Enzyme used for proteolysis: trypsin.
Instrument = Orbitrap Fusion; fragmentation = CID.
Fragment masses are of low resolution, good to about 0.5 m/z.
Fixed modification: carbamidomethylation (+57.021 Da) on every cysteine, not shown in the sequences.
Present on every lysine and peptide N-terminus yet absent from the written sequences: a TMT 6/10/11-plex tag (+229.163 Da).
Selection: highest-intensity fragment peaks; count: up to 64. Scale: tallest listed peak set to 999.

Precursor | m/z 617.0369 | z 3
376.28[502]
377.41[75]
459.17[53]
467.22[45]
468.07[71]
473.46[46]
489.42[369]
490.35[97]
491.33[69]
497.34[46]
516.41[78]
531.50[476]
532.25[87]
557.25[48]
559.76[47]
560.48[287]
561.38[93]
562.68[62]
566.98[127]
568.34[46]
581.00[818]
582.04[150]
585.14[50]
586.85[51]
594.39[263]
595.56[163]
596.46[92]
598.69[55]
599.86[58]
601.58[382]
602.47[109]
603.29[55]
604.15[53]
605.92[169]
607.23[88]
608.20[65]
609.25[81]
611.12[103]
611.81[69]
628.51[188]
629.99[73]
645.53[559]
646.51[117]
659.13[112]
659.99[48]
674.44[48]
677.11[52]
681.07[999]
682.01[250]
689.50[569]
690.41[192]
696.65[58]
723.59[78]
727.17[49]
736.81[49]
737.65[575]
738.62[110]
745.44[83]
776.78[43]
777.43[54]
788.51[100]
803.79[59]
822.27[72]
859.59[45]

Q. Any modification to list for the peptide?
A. No.

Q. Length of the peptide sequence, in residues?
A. It has 12 residues.

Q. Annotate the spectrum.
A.
y1	376.28
y1 M+1	377.41
y2	489.42
y2 M+1	490.35
b7^2+	531.50
y3	560.48
y3 M+1	561.38
b8^2+	581.00
b3	594.39
p-18^3+	611.12
y9^2+	628.51
b9^2+	645.53
b4-17	674.44
b10^2+	681.07
y4	689.50
y4 M+1	690.41
b11^2+	737.65
y5	788.51

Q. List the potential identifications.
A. QHVPLEQVEALK (confidence 0.99)

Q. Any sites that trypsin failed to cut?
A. Count: 0.

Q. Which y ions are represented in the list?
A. y1, y2, y3, y4, y5 and y9.

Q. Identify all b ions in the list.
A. b3, b7, b8, b9, b10 and b11.